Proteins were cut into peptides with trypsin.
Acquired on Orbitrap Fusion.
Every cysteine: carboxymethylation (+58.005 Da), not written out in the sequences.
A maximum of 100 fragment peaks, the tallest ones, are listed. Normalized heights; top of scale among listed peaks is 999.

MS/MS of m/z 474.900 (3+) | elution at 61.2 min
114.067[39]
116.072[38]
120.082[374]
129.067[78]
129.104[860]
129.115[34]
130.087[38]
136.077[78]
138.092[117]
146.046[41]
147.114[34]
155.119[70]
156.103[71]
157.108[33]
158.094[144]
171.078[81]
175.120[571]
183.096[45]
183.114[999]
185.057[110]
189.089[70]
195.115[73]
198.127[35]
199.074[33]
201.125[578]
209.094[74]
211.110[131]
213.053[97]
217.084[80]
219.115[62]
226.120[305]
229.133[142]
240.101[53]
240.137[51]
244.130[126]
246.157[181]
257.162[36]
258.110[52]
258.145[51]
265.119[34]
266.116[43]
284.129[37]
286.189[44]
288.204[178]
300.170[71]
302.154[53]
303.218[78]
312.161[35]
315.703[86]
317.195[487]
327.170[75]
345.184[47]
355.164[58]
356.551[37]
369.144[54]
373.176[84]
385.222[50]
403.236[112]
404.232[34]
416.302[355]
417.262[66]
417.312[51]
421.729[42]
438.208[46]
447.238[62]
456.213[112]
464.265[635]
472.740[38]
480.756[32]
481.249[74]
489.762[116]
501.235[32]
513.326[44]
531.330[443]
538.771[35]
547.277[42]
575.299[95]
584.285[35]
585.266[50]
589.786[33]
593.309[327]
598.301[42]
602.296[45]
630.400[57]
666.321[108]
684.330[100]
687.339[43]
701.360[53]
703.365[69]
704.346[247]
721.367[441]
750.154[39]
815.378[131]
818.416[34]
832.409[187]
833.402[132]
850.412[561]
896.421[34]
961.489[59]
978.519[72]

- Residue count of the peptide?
  The peptide is 12 residues long.

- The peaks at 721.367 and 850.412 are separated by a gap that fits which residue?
  Taking the difference yields 129.045, in agreement with glutamate (E), residue mass 129.043.

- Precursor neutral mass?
  1421.678 Da. Working: subtract the proton mass 1.00728 from the m/z, then multiply by 3.

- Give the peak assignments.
  175.120 [y1], 246.157 [y2], 317.195 [y3], 464.265 [y4], 593.309 [y5], 721.367 [y6], 850.412 [y7], 489.762 [y8^2], 547.277 [y9^2], 157.108 [y1-18], 158.094 [y1-17], 229.133 [y2-17], 300.170 [y3-17], 447.238 [y4-17], 575.299 [y5-18], 704.346 [y6-17], 832.409 [y7-18], 961.489 [y8-17], 480.756 [y8-18^2], 481.249 [y8-17^2], 211.110 [b2-18], 312.161 [b3-18], 684.330 [b6-18], 201.125 [a2], 189.089 [internal TD-28], 199.074 [internal TD-18], 217.084 [internal TD], 219.115 [internal FA], 240.101 [internal EQ-18], 240.137 [internal KE-18], 244.130 [internal DK], 258.110 [internal EQ], 258.145 [internal KE], 355.164 [internal DKE-18], 373.176 [internal DKE], 501.235 [internal DKEQ], 120.082 [imm(F)], 129.115 [imm(R)]

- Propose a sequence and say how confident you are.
  1) EVTDKEQEFAAR - 99%